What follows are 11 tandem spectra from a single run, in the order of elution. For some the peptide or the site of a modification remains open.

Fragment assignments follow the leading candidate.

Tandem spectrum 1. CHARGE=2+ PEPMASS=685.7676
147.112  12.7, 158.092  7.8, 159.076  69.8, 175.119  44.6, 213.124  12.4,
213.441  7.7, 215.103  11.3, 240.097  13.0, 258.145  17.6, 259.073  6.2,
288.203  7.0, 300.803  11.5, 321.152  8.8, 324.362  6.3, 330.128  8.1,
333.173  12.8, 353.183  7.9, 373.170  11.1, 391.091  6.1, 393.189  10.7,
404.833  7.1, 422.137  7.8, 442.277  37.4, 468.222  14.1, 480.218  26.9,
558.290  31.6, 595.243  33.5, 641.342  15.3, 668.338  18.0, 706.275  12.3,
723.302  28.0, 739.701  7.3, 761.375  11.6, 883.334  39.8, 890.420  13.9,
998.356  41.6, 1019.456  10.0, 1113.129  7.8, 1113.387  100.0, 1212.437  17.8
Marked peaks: 1113.387 [y8] | 159.076 [b2] | 175.119 [y1] | 998.356 [y7] | 883.334 [y6] | 595.243 [y4] | 723.302 [y5] | 480.218 [y3] | 1212.437 [y9] | 258.145 [b3] | 706.275 [y5-NH3] | 215.103 [int. VD] | 373.170 [b4] | 393.189 [y2] | 330.128 [int. VDD] | 158.092 [y1-NH3] | 391.091 [int. DDC[+57.0215]]
Sequence: SAVDDC[+57.0215]QDSW[+31.9898]R
Conf.: probable
Alternative assignments: none found

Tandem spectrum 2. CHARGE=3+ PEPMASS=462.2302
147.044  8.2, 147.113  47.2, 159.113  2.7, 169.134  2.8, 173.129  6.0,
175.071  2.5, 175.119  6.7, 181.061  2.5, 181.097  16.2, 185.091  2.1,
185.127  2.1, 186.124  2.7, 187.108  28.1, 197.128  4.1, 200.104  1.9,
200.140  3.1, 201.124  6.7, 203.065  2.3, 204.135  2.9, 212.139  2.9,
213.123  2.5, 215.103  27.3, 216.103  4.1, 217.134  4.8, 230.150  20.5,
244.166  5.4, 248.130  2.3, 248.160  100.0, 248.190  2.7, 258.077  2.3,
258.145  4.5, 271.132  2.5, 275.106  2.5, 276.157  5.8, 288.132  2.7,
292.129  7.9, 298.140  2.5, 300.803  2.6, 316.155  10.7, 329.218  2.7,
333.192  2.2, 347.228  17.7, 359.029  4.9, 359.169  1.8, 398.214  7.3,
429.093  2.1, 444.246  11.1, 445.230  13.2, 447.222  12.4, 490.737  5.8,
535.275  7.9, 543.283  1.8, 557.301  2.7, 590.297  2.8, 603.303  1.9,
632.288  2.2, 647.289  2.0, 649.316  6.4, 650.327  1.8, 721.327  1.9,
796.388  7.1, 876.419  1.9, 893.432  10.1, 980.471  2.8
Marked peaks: 187.108 [y1-NH3] | 447.222 [y7 2+] | 893.432 [y7] | 292.129 [b2] | 535.275 [y4] | 398.214 [y3] | 796.388 [y6] | 649.316 [y5] | 490.737 [y8 2+] | 204.135 [y1] | 980.471 [y8] | 186.124 [y1-H2O] | 275.106 [b2-NH3] | 632.288 [y5-NH3] | 876.419 [y7-NH3] | 359.169 [int. PFN]
Sequence: YQLSPFNHGHK[+57.0215]
Conf.: possible
Alternative assignments: YQLSPFNHGH[+57.0215]K [unlikely]
The peaks do not settle the modification site.

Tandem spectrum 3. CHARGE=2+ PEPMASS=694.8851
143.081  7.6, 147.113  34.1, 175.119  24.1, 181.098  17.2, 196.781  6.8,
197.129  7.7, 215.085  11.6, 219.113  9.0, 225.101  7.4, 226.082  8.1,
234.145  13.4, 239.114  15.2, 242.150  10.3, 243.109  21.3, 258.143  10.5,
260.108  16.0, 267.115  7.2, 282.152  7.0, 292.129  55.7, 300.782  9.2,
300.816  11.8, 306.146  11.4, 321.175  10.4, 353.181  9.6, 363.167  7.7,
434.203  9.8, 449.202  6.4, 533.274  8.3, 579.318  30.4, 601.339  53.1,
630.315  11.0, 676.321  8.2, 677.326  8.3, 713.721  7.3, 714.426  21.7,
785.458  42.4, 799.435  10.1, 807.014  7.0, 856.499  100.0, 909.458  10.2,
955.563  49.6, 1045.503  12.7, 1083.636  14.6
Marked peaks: 856.499 [y8] | 292.129 [int. YQ] | 601.339 [y5] | 955.563 [y9] | 785.458 [y7] | 175.119 [y1] | 714.426 [y6] | 1083.636 [y10] | 306.146 [b3] | 242.150 [int. VAA] | 434.203 [b4] | 533.274 [b5] | 363.167 [int. AYQ] | 143.081 [b2]
Sequence: AAYQVAALPK[+57.0215]GSR
Conf.: likely
Alternative assignments: none found

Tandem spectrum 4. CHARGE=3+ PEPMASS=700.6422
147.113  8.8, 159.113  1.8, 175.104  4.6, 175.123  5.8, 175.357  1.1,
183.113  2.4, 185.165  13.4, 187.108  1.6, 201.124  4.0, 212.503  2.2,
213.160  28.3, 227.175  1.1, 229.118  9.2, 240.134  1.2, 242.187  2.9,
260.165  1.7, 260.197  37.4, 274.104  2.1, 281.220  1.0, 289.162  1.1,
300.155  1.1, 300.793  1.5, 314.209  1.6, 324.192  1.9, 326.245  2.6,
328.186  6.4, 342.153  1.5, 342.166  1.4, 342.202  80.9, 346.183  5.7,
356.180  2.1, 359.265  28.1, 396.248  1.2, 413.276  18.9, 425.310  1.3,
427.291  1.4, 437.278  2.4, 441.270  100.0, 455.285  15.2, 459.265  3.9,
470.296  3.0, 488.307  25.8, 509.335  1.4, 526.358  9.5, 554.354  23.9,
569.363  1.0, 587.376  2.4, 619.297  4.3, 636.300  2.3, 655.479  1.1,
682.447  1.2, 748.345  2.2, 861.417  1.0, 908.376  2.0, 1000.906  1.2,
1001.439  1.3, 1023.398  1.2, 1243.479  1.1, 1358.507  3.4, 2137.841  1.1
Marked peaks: 346.183 [y4] | 619.297 [y6] | 459.265 [y5] | 1358.507 [y12] | 748.345 [y7] | 908.376 [y8] | 159.113 [a2] | 187.108 [b2] | 1023.398 [y9] | 289.162 [y3] | 1243.479 [y11]
Sequence: VSGELQKN[+0.9840]GYDC[+57.0215]EC[+57.0215]LGGGR
Conf.: probable
Alternative assignments: none found

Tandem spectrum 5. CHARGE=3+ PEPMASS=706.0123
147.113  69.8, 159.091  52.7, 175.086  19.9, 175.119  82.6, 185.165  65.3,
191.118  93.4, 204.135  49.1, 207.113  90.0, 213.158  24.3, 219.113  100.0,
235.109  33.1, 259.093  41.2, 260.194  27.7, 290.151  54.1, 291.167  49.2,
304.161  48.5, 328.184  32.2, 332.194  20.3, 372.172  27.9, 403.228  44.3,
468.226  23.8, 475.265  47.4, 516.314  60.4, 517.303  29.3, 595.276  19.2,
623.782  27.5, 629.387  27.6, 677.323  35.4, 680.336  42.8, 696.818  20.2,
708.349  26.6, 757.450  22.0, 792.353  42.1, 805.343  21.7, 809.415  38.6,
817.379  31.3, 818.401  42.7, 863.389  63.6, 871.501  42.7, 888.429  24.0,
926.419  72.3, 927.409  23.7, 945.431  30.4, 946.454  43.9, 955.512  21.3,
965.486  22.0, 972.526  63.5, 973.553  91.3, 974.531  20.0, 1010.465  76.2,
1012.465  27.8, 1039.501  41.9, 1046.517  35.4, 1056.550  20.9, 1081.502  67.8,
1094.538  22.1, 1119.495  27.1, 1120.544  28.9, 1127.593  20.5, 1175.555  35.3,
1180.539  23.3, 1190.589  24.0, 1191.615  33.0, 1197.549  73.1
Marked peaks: 1010.465 [y9] | 147.113 [y1] | 1081.502 [y10] | 863.389 [y8] | 792.353 [y7] | 677.323 [y6] | 517.303 [y5] | 260.194 [y2] | 468.226 [b4]
Sequence: DKHSPELQVAFADC[+57.0215]AADIK selected as M+1
Conf.: confident
Alternative assignments: none found

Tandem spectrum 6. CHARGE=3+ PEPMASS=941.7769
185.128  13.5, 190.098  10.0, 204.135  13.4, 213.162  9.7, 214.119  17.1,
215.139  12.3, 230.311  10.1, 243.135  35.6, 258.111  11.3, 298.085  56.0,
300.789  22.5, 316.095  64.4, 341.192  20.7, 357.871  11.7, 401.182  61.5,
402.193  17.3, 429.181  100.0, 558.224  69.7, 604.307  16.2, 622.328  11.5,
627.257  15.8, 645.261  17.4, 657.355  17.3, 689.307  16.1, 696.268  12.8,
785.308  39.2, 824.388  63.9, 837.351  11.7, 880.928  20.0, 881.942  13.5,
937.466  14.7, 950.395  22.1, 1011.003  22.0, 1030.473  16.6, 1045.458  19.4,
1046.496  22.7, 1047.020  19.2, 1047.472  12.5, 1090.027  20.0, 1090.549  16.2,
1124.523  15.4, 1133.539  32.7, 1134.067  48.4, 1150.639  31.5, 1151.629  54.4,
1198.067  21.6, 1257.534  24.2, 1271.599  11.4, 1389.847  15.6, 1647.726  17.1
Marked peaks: 429.181 [b4] | 558.224 [b5] | 316.095 [b3] | 824.388 [y14 2+] | 401.182 [a4] | 298.085 [b3-H2O] | 785.308 [b8-H2O] | 243.135 [int. LE] | 1133.539 [y20 2+] | 1257.534 [y11] | 950.395 [b9] | 1011.003 [y17 2+] | 1198.067 [y21 2+] | 341.192 [y3] | 880.928 [y15 2+] | 1090.027 [y19 2+] | 1045.458 [y9] | 645.261 [b6] | 689.307 [y6] | 937.466 [y16 2+] | 185.128 [int. AL] | 204.135 [y2] | 215.139 [int. LE-CO]
Sequence: C[+39.9949]TALESSAFLLPHRPDNIESC[+57.0215]THGK
Conf.: likely
Alternative assignments: none found

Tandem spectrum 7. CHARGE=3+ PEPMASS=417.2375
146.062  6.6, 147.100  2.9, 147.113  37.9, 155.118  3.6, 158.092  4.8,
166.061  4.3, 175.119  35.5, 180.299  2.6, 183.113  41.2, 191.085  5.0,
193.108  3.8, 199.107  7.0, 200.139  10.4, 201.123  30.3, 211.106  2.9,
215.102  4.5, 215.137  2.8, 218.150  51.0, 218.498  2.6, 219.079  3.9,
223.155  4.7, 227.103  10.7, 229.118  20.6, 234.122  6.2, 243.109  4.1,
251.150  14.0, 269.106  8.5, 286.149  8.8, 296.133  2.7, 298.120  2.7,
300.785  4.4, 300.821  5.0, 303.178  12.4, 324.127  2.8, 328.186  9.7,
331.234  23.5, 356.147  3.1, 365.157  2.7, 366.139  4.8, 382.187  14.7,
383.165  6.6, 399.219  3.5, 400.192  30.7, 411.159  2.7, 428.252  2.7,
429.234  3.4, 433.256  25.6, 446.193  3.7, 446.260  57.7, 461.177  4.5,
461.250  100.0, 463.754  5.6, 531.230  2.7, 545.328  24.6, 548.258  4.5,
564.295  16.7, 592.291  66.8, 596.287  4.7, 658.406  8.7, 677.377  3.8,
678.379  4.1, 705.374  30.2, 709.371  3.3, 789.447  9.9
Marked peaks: 461.250 [b4] | 592.291 [b5] | 446.260 [y4] | 218.150 [y2] | 183.113 [a2] | 147.113 [y1] | 201.123 [y2-NH3] | 705.374 [b6] | 433.256 [a4] | 545.328 [y5] | 331.234 [y3] | 229.118 [int. DL] | 564.295 [a5] | 251.150 [int. LH] | 200.139 [y2-H2O] | 789.447 [y7] | 328.186 [int. LVD] | 658.406 [y6] | 269.106 [int. HM] | 463.754 [y8 2+] | 223.155 [int. LH-CO] | 215.102 [int. VD] | 677.377 [a6] | 429.234 [y4-NH3] | 211.106 [b2] | 428.252 [y4-H2O]
Sequence: [-18.0106]-EVLHMLVDLAK
Conf.: likely
Alternative assignments: none found

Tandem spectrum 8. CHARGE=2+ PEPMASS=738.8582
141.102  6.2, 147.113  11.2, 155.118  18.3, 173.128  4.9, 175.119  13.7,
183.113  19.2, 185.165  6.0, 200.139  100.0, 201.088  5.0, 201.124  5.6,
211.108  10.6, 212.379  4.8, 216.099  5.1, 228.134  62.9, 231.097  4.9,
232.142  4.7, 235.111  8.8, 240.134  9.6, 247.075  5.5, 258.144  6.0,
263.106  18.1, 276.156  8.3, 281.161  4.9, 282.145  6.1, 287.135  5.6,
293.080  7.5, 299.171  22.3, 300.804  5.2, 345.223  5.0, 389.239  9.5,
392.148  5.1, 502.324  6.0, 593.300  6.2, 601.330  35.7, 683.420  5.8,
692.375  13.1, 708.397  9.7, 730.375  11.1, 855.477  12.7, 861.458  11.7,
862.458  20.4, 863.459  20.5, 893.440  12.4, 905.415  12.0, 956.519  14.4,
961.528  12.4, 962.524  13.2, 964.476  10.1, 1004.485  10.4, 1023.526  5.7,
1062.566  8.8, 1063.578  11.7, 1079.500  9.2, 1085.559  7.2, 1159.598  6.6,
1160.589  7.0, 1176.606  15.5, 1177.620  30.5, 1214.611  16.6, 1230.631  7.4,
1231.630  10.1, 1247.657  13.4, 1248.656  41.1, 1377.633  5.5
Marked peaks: 263.106 [b2] | 1214.611 [y10] | 956.519 [y8] | 175.119 [y1] | 855.477 [y7] | 708.397 [y6] | 235.111 [a2] | 1085.559 [y9] | 1377.633 [y11] | 392.148 [b3] | 345.223 [y3] | 232.142 [y2]
Sequence: VM[+31.9898]EETFSYLLGR
Conf.: possible
Alternative assignments: none found

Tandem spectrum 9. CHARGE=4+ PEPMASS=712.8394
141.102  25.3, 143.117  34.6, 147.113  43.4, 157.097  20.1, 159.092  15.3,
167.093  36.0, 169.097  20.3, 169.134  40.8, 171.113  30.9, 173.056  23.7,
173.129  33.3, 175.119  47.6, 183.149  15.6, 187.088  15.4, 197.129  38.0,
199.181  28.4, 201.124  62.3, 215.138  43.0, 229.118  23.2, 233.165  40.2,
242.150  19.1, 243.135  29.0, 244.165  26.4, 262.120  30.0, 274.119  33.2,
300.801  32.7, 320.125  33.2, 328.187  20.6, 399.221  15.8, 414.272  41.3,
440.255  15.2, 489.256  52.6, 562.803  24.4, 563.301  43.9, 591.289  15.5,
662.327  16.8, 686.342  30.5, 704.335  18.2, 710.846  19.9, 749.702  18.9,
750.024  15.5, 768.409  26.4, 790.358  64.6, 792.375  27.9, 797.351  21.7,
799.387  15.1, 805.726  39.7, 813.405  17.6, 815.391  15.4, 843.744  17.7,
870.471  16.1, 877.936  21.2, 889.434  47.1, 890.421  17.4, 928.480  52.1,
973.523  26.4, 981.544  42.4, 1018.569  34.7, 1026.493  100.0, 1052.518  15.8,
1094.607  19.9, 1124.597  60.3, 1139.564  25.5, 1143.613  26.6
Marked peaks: 1026.493 [y7] | 790.358 [y5] | 489.256 [y3] | 175.119 [y1] | 889.434 [y6] | 805.726 [y20 3+] | 320.125 [b3] | 792.375 [y12 2+] | 1139.564 [y8] | 173.056 [b2] | 710.846 [y11 2+] | 242.150 [int. AGL] | 749.702 [y18 3+] | 843.744 [y21 3+] | 662.327 [int. PAH[+57.0215]VEA] | 591.289 [int. PAH[+57.0215]VE] | 159.092 [immonium W]
Sequence: DGFNPAH[+57.0215]VEAGLYGSHIHVWDWQR
Conf.: possible
Alternative assignments: DGFNPAHVE[+57.0215]AGLYGSHIHVWDWQR [unlikely]
The peaks do not settle the modification site.

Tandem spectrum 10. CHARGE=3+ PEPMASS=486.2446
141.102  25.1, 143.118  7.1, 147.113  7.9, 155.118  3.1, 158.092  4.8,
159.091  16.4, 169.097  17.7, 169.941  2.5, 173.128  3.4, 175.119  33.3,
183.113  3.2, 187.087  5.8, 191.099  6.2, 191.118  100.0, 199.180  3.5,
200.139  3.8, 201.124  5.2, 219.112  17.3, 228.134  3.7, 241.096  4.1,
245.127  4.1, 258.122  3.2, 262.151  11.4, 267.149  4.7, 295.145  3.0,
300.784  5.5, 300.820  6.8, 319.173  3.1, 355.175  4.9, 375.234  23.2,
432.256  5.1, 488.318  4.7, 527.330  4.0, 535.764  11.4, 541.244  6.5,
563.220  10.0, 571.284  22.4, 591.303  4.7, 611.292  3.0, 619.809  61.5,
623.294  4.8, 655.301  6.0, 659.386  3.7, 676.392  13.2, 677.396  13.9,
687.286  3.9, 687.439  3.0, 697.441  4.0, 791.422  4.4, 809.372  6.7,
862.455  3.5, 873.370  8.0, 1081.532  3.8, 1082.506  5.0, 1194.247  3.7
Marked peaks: none made
Sequence: unidentified

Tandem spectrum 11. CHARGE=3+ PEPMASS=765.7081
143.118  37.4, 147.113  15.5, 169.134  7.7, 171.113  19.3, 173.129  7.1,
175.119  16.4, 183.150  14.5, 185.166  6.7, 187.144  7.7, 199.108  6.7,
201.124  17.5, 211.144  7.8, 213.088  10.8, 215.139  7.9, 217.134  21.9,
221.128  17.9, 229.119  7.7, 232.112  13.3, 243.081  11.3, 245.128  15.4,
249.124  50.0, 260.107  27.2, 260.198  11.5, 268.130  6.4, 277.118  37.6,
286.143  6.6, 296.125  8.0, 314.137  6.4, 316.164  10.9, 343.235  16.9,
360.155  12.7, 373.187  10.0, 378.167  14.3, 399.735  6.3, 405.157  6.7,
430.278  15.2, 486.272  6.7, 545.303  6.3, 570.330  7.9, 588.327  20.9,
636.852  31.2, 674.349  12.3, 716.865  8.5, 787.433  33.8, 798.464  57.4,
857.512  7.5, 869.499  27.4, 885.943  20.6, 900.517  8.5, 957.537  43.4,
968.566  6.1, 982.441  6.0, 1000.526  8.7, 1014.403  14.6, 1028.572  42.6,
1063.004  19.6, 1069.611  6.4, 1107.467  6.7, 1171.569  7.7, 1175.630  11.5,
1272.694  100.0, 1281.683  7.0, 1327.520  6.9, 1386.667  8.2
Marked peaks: 798.464 [y6] | 143.118 [a2] | 869.499 [y7] | 588.327 [y4] | 1063.004 [y18 2+] | 171.113 [b2] | 175.119 [y1] | 1014.403 [b9] | 296.125 [int. PDT-H2O] | 1281.683 [y11] | 286.143 [b3] | 314.137 [int. PDT] | 268.130 [b3-H2O] | 1069.611 [y9] | 399.735 [y6 2+] | 968.566 [y8]
Sequence: AVDDSYNVQPDTVAPIWNLR with a sodium ion in place of a proton (+21.982 Da) (unlocalised)
Conf.: possible
Alternative assignments: none found

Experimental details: Sample from Rattus norvegicus. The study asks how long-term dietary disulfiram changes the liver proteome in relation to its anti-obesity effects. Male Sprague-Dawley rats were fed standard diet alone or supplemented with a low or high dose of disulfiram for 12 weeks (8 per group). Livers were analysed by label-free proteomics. The enzyme used for digestion was trypsin. Mass spectrometer Q Exactive, fragmentation HCD.